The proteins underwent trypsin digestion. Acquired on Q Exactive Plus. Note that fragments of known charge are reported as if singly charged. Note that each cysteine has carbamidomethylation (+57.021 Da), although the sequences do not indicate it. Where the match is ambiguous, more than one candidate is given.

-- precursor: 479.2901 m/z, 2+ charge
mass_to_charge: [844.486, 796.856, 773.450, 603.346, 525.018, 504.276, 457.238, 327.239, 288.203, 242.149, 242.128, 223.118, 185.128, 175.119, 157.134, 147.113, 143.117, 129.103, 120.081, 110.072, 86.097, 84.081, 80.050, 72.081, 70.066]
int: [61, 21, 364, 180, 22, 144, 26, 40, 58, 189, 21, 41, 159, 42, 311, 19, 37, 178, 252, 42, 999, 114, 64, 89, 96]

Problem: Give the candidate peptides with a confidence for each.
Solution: LAGLVSELR - 0.99

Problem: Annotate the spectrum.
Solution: 72.081 V immonium | 86.097 L/I immonium | 157.134 a2 | 175.119 y1 | 185.128 b2 | 242.149 b3 | 288.203 y2 | 504.276 y4 | 603.346 y5 | 773.450 y7 | 844.486 y8

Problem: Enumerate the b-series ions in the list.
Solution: b2 and b3.